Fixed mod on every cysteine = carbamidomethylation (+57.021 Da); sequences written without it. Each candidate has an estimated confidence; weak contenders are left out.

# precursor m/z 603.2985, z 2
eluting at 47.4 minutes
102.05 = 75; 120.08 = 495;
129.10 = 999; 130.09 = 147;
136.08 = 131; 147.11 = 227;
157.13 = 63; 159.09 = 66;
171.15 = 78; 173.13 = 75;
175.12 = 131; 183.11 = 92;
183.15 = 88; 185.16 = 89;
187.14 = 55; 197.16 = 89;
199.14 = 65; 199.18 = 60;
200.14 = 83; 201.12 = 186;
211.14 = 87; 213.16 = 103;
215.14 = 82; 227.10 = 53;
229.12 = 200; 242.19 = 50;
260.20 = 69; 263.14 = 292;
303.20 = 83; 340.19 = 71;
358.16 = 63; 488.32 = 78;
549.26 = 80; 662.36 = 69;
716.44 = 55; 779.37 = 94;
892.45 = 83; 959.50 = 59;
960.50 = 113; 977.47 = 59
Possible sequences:
* LDQ[+0.9840]WLCEKL (prob. 0.85)
Mods: deamidation on Q3
Elemental formula: C54H84N12O17S
Mass error: +2.2 ppm
Bond coverage: 4 of 8
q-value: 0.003
Protein match: Alpha-lactalbumin (LALBA, P00711)
Taxon: Bos taurus
Fragment assignments: 260.20: y2 +KL | 662.36: y5 +LCE | 977.47: y7 +Q[+0.9840]W | 229.12: b2 +LD | 358.16: b3 +Q[+0.9840] | 242.19: y2-H2O | 201.12: a2 | 102.05: Imm-E | 159.09: Imm-W

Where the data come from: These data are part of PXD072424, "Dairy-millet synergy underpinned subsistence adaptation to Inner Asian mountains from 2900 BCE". Sample: Homo sapiens. Conditions of this sample: material: dental calculus; extract: EDTA demineralization, FASP tryptic digest. Cleavage enzyme: trypsin. Mass spectrometer: Q Exactive HF.